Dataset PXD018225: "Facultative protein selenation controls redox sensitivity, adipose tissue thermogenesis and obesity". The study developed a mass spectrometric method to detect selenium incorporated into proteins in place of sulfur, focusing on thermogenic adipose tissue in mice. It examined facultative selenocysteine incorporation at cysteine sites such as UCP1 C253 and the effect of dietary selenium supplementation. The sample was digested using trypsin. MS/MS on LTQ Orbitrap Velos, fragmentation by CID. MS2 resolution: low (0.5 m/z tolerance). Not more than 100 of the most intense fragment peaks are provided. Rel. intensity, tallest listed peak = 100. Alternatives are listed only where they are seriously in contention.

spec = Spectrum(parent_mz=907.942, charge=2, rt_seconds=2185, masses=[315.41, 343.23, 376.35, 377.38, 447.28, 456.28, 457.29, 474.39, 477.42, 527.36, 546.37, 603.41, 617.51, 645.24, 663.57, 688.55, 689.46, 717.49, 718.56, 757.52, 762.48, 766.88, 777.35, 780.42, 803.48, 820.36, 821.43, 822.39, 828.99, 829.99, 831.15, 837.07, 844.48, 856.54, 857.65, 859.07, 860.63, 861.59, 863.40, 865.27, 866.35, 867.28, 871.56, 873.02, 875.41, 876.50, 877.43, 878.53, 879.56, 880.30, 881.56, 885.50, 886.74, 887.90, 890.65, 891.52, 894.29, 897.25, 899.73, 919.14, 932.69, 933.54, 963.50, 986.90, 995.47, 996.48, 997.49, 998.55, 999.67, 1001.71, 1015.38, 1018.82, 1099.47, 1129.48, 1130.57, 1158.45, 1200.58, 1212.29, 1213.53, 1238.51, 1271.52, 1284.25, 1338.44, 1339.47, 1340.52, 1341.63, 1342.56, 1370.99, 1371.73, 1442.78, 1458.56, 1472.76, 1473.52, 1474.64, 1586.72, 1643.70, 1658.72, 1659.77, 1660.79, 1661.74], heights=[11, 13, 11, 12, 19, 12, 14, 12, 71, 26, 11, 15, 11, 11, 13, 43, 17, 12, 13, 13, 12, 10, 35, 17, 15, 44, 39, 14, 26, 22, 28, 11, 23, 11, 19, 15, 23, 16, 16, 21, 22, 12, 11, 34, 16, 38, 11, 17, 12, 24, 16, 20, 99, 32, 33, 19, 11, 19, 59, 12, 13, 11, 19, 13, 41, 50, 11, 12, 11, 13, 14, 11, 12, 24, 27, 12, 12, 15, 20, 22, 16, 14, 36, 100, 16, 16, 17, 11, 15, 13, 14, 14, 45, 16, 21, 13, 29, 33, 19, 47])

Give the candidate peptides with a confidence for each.
[+229.1629]-IMENYDC[+125.0477]DTK[+229.1629] - high

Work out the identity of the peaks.
376.35,y_1
477.42,y_2
820.36,y_4
1472.76,y_9
343.23,b_1
474.39,b_2
603.41,b_3
717.49,b_4
880.30,b_5
995.47,b_6
1338.44,b_8
456.28,b_2-H2O
863.40,b_5-NH3
899.73,parent-NH3^2

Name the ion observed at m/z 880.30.
Ion b_5 is the peak at m/z 880.30: the first 5 residues (IMENY), charge 1+.

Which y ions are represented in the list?
y1, y2, y4 and y9.